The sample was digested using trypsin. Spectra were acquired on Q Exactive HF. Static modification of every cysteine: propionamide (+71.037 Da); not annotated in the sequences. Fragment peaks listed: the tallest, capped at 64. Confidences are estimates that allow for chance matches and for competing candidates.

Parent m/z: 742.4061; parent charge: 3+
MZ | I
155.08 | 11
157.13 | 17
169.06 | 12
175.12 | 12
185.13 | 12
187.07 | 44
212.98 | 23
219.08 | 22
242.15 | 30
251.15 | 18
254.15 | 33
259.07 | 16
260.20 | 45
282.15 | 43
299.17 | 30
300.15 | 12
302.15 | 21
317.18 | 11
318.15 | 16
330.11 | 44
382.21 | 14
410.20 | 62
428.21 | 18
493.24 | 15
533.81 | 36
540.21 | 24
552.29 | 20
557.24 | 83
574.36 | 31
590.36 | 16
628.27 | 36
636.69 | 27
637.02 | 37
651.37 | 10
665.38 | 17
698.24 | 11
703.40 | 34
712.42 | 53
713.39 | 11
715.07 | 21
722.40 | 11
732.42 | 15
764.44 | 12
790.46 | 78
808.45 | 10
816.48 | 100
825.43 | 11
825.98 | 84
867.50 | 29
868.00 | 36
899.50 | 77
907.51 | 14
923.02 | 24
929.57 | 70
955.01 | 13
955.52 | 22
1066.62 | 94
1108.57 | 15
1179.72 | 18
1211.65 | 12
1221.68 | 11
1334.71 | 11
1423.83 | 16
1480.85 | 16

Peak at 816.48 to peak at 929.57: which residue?
The two peaks differ by 113.09; this matches leucine or isoleucine (L/I), residue mass 113.08.

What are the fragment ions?
y(2) +LK = 260.20, y(5) +SNL = 574.36, y(6) +E = 703.40, y(7) +L = 816.48, y(8) +I = 929.57, y(9) +H = 1066.62, y(9)²⁺ = 533.81, y(10) +L = 1179.72, y(10)²⁺ = 590.36, y(12) +PF = 1423.83, y(12)²⁺ = 712.42, y(13) +G = 1480.85, y(14)²⁺ +V = 790.46, y(15)²⁺ +A = 825.98, y(16)²⁺ +M(ox) = 899.50, b(2) +EG = 187.07, b(3) +L = 300.15, b(4) +Q = 428.21, y(13)-NH3²⁺ = 732.42, y(16)-CH4SO²⁺ = 867.50, y(17)-NH3²⁺ = 955.01, b(2)-H2O = 169.06, b(3)-H2O = 282.15, b(4)-H2O = 410.20, b(5)-H2O = 557.24, b(6)-H2O = 628.27, GP internal = 155.08, M(ox)A internal = 219.08, LQ internal = 242.15, LH internal = 251.15, VGP internal = 254.15, GLQ internal = 299.17, GPF internal = 302.15, M(ox)AV internal = 318.15, y(16)-CH4SO²⁺ iso1 = 868.00, y(17)-NH3²⁺ iso1 = 955.52

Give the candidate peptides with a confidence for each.
EGLQM(ox)AVGPFLHILESNLLK, probability 0.99

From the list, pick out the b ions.
b2, b3 and b4.

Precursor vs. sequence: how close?
Calc. m/z 742.4048, error +1.7 ppm.